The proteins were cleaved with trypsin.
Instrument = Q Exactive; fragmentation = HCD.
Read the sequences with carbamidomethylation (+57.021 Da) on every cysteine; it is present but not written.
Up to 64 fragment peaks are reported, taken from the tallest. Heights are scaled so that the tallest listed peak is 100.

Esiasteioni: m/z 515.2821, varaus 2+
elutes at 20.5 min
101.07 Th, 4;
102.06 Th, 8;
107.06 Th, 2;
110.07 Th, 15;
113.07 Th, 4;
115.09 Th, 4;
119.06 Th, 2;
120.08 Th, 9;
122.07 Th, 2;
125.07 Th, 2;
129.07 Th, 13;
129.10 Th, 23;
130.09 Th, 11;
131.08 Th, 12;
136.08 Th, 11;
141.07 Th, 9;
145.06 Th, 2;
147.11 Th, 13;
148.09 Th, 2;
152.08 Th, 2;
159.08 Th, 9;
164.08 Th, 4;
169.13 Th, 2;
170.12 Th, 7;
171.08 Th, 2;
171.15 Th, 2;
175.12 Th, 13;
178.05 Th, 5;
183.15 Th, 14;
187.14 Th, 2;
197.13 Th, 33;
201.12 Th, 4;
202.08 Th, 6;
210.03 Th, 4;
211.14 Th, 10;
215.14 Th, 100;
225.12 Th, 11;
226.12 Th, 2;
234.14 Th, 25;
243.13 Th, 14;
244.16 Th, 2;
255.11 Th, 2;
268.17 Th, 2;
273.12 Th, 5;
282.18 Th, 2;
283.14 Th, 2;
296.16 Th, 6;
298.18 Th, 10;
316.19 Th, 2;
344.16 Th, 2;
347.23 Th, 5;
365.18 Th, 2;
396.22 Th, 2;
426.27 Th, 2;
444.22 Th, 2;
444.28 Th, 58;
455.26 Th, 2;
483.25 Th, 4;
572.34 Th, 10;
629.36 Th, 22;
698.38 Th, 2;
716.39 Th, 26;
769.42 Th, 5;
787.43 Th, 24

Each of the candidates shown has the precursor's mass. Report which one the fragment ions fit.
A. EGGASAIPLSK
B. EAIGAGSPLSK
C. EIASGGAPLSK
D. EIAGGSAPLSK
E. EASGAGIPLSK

C

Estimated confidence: 99%
Peak annotations: 101.07 (GA-CO internal); 102.06 (a1); 129.07 (GA internal); 129.10 (y1-H2O); 130.09 (y1-NH3); 131.08 (AS-CO internal); 141.07 (AS-H2O internal); 145.06 (SG internal); 147.11 (y1); 159.08 (AS internal); 183.15 (PL-CO internal); 201.12 (LS internal); 202.08 (SGG internal); 211.14 (PL internal); 215.14 (a2); 225.12 (b2-H2O); 226.12 (GAP internal); 234.14 (y2); 243.13 (b2); 273.12 (ASGG internal); 282.18 (APL internal); 283.14 (GGAP internal); 296.16 (b3-H2O); 298.18 (PLS internal); 347.23 (y3); 426.27 (y4-H2O); 444.28 (y4); 572.34 (y6); 629.36 (y7); 698.38 (y8-H2O); 716.39 (y8); 769.42 (y9-H2O); 787.43 (y9)